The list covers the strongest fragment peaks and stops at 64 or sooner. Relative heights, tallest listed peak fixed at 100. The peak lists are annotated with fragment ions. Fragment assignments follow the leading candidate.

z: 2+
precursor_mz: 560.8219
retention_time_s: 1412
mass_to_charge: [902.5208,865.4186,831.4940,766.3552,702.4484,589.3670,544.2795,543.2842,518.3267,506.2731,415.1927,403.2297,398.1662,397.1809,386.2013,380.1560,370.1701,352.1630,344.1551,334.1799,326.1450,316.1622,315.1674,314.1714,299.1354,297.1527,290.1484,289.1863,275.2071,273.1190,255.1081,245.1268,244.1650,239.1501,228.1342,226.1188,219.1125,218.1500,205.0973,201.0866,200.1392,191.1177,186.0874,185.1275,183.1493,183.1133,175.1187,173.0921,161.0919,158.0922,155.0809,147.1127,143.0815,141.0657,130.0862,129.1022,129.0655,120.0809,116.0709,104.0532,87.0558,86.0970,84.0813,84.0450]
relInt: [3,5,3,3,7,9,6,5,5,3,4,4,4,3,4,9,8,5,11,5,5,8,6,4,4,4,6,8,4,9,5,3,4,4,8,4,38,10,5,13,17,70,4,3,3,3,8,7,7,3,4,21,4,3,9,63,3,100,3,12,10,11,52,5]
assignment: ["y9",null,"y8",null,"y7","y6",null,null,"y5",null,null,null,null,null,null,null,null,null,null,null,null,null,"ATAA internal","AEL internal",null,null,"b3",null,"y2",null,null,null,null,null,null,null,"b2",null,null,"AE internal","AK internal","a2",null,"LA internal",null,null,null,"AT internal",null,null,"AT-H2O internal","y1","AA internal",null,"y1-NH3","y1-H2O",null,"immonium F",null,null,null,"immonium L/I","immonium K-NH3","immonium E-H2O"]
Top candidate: AFAELATAAKK
Confidence: very high, 99%
Also possible: n/a
Precursor mass error: +0.4 ppm
Explained intensity: 68%
Backbone bonds with an ion: 7 of 10
Protein: Large ribosomal subunit protein bL20 (rplT, A0A0B6AUA3)
Species: Priestia megaterium

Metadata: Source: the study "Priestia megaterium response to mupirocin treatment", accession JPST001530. The sample was sourced from Priestia megaterium NBRC 15308 = ATCC 14581. Recorded for this sample: strain: NBRC 15308 (ATCC 14581). Protein cleavage by trypsin. Spectrometer: Q Exactive.